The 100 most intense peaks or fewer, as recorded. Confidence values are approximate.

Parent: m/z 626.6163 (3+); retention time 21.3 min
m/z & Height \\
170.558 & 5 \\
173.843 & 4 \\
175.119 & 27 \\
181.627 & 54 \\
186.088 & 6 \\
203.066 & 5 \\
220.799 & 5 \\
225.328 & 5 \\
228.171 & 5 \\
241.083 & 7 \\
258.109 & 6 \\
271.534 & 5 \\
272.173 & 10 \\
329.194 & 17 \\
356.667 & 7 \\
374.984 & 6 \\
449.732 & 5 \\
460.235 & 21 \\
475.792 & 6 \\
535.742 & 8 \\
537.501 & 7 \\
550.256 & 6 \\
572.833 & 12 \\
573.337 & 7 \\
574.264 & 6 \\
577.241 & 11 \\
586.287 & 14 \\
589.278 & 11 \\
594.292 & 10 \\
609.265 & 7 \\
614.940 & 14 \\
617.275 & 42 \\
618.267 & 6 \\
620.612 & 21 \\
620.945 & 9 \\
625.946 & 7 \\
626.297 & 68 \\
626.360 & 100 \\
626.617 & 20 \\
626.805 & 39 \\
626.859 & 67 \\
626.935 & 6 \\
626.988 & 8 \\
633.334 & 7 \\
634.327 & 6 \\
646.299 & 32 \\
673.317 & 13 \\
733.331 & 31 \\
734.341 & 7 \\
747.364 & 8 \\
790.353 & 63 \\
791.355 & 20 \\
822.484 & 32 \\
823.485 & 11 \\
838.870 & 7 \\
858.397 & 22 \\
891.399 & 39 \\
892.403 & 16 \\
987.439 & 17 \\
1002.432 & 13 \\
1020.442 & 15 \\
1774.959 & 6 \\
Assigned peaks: 175.12 is y1 +R; 272.17 is y2 +P; 329.19 is y3 +G; 460.24 is y4 +M; 589.28 is y5 +E; 646.30 is y6 +G; 733.33 is y7 +S; 790.35 is y8 +G; 891.40 is y9 +T; 1020.44 is y10 +E; 228.17 is b2 +KV; 586.29 is b6; 673.32 is b7 +S; 858.40 is b9 +GQ; 987.44 is b10 +E; 1002.43 is y10-H2O; 356.67 is b8-H2O^2; 535.74 is b11-H2O^2; 620.61 is prec-H2O^3; 626.62 is prec^3; 186.09 is GQ internal; 203.07 is DS internal; 258.11 is QE internal; 620.95 is prec-H2O^3 M+1; 734.34 is y7 M+1; 791.36 is y8 M+1; 892.40 is y9 M+1
Possible sequences:
1) KVDAGDSGQETGSGEMGPR (confidence 99%)
Mods: none
Elemental formula: C73H120N24O32S
Calculated monoisotopic mass: 1876.8221 Da
Precursor mass error: +2.6 ppm
Protein match: Cdc42 effector protein 4 (Cdc42ep4, G3GTI2)

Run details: Sample organism: Cricetulus griseus. A non-antibody-producing CHO-K1GS cell line was grown in shake flasks to compare the proteome of exponential and stationary growth phases. Cells were harvested at 96 h (exponential, n = 4 flasks) and at 168 h (stationary, n = 4 flasks) after seeding. Recorded for this sample: strain: CHO-K1GS (non-antibody producing); material: cell pellet; medium: CD FortiCHO with 4 mM L-glutamine; treatment: cycloheximide before harvest; dose: 100 µg/ml for 5 min; time: 96 h (exponential phase). Proteins were proteolysed with trypsin. Acquisition details: instrument Orbitrap Eclipse, fragmentation HCD.